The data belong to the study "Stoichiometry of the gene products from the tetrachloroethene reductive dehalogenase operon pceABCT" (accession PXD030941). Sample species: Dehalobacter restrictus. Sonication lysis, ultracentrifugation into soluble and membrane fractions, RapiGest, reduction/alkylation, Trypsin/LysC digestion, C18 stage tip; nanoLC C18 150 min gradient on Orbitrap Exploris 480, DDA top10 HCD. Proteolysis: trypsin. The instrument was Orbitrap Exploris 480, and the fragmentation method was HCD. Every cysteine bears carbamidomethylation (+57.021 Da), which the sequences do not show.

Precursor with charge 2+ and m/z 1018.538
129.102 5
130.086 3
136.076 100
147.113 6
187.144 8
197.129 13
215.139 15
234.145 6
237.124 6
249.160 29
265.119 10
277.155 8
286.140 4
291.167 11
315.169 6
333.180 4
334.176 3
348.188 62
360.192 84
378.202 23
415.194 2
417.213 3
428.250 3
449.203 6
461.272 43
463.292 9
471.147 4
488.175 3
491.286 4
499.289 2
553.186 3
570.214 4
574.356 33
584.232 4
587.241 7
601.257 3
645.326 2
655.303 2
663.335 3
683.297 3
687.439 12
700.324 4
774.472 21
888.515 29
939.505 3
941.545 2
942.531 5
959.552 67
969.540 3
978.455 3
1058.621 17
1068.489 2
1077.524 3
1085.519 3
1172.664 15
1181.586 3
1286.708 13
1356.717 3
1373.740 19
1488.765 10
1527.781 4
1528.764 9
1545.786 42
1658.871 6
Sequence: LTYIGDSNNVANSLLLGGSK
Estimated probability: 0.99
Runners-up: -
Elemental formula: C88H146N24O31; Theoretical neutral mass: 2035.0586 Da; Share of listed intensity explained: 93%; Bond coverage: 18 of 19; Species: Dehalobacter restrictus; Measured neutral mass: 2035.061 Da
Fragment matches: 129.102 y1-H2O | 130.086 y1-NH3 | 136.076 Imm-Y | 147.113 y1 | 187.144 a2 | 197.129 b2-H2O | 215.139 b2 | 234.145 y2 | 237.124 int TY-CO | 249.160 int YI-CO | 265.119 int TY | 277.155 int YI | 286.140 int IGD | 291.167 y3 | 315.169 int NSL | 334.176 int YIG | 348.188 y4 | 360.192 b3-H2O | 378.202 b3 | 415.194 int SNNV | 428.250 int NSLL | 449.203 int YIGD | 461.272 y5 | 463.292 a4 | 491.286 b4 | 574.356 y6 | 645.326 b6-H2O | 663.335 b6 | 687.439 y7 | 774.472 y8 | 888.515 y9 | 941.545 y10-H2O | 942.531 y10-NH3 | 959.552 y10 | 978.455 b9 | 1058.621 y11 | 1077.524 b10 | 1172.664 y12 | 1286.708 y13 | 1356.717 y14-NH3 | 1373.740 y14 | 1488.765 y15 | 1527.781 y16-H2O | 1528.764 y16-NH3 | 1545.786 y16 | 1658.871 y17